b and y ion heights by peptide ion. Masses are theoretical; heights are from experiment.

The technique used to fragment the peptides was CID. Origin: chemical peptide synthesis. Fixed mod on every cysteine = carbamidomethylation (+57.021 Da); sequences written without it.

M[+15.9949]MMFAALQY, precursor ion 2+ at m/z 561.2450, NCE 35
182.081	38	y1
279.083	4	b2
310.140	25	y2
410.124	15	b3
423.224	43	y3
494.261	20	y4
565.298	1	y5
628.229	20	b5
699.266	100	b6
712.366	7	y6
812.350	53	b7
843.407	1	y7
940.409	91	b8
974.447	1	y8

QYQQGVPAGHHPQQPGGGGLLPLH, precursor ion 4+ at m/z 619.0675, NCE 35
183.610	1	y3(2+)
240.152	4	y4(2+)
269.161	3	y2
292.129	2	b2
296.694	3	y5(2+)
325.205	2	y6(2+)
353.716	3	y7(2+)
366.214	29	y3
382.227	2	y8(2+)
401.860	1	b11(3+)
410.737	1	y9(2+)
420.188	1	b3
434.211	2	b12(3+)
459.264	56	y10(2+)
479.298	44	y4
519.583	15	b14(3+)
523.293	3	y11(2+)
533.757	21	b10(2+)
534.615	2	y16(3+)
548.246	3	b4
551.934	5	b15(3+)
558.294	3	y17(3+)
570.941	9	b16(3+)
587.322	15	y12(2+)
589.948	6	b17(3+)
590.645	100	y18(3+)
592.382	11	y5
602.286	9	b11(2+)
605.268	10	b5
608.956	4	b18(3+)
623.667	1	y19(3+)
627.963	4	b19(3+)
635.849	12	y13(2+)
642.675	7	y20(3+)
649.403	7	y6
650.813	9	b12(2+)
665.658	16	b20(3+)
685.361	5	y21(3+)
703.352	7	b21(3+)
704.336	14	b6
704.378	14	y14(2+)
706.425	11	y7
714.842	5	b13(2+)
728.047	9	y22(3+)
735.703	1	b22(3+)
763.446	10	y8
772.908	3	y15(2+)
773.398	3	b23(3+)
778.871	12	b14(2+)
820.468	9	y9
827.398	3	b15(2+)
836.937	4	y17(2+)
855.908	4	b16(2+)
872.426	1	b8
884.419	4	b17(2+)
885.463	80	y18(2+)
912.930	1	b18(2+)
917.520	11	y10
929.448	1	b9
997.983	4	b20(2+)
1027.538	1	y21(2+)
1045.579	2	y11
1066.506	1	b10
1091.567	1	y22(2+)
1103.051	1	b22(2+)
1159.593	1	b23(2+)
1203.565	1	b11
1270.690	1	y13
1300.618	1	b12
1556.735	1	b14

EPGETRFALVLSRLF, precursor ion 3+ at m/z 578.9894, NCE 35
166.086	1	y1
227.103	1	b2
279.170	3	y2
284.124	1	b3
318.197	12	y5(2+)
335.661	1	b6(2+)
367.732	14	y6(2+)
413.167	1	b4
424.274	5	y7(2+)
435.271	34	y3
444.714	1	b8(2+)
459.792	1	y8(2+)
501.256	4	b9(2+)
514.214	1	b5
522.303	72	y4
533.326	3	y9(2+)
550.790	11	b10(2+)
607.332	4	b11(2+)
611.377	2	y10(2+)
635.388	100	y5
650.848	2	b12(2+)
661.901	7	y11(2+)
670.315	1	b6
728.899	2	b13(2+)
734.456	31	y6
754.933	5	y13(2+)
785.441	16	b14(2+)
803.459	1	y14(2+)
817.384	1	b7
847.540	11	y7
888.421	1	b8
918.577	1	y8
1001.505	1	b9
1065.646	1	y9
1100.573	1	b10